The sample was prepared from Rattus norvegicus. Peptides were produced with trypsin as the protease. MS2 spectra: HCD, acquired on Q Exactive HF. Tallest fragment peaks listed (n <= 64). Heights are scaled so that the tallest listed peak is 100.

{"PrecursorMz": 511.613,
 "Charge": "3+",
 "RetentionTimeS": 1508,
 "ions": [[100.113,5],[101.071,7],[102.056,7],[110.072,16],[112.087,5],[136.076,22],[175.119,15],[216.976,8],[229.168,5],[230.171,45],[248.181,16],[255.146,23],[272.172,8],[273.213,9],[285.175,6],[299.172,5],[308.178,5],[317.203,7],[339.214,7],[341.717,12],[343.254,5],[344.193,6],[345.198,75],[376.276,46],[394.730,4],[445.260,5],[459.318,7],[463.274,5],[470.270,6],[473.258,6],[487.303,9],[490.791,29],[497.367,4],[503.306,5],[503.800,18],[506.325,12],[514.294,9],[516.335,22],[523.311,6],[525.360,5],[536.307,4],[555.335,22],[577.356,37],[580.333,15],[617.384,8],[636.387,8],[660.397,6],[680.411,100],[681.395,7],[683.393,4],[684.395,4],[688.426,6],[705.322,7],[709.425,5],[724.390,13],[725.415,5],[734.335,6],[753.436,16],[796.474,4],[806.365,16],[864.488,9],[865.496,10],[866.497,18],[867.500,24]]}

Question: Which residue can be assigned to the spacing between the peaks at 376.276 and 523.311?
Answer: The gap amounts to 147.035; the matching residue is methionine (M) with oxidation at residue mass 147.035.

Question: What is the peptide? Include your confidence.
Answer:
1. (tmt)-LYAM(ox)QTGM(ox)K(tmt)	secure

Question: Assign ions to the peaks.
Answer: Imm-Q at 101.071, Imm-Y at 136.076, cleaved tag at 230.171, b1 at 343.254, y1 at 376.276, y3-CH4SO at 516.335, y2 at 523.311, b3 at 577.356, y3 at 580.333, y4-CH4SO at 617.384, b4-CH4SO at 660.397, b4 at 724.390

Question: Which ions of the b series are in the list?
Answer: b1, b3 and b4.

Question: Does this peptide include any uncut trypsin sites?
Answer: No site was missed.

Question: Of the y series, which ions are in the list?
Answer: y1, y2 and y3.

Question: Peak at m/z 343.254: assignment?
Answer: m/z 343.254 is identified as b1, representing the first residue (L), charge 1+.